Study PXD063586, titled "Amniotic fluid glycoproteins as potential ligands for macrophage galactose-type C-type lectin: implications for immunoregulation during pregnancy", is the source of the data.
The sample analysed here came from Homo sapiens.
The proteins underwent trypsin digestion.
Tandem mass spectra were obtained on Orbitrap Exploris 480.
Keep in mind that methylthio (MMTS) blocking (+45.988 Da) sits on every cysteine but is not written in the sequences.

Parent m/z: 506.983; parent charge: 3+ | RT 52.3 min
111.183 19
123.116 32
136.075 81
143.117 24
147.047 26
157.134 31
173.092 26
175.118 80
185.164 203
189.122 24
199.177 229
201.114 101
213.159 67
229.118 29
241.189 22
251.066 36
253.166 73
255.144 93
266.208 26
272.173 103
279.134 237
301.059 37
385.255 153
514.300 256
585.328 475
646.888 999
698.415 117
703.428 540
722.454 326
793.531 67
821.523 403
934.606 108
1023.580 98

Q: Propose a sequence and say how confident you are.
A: LLLRPEVLAEIPR
Confidence: 99%

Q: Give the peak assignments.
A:
175.118 y1
272.173 y2
385.255 y3
514.300 y4
585.328 y5
698.415 y6
1023.580 y9
646.888 y11++
703.428 y12++
722.454 b6
821.523 b7
934.606 b8
255.144 y2-NH3
199.177 a2
793.531 a7
185.164 VL-CO internal
213.159 VL internal
229.118 EV internal

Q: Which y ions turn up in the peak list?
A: y1, y2, y3, y4, y5, y6, y9, y11 and y12.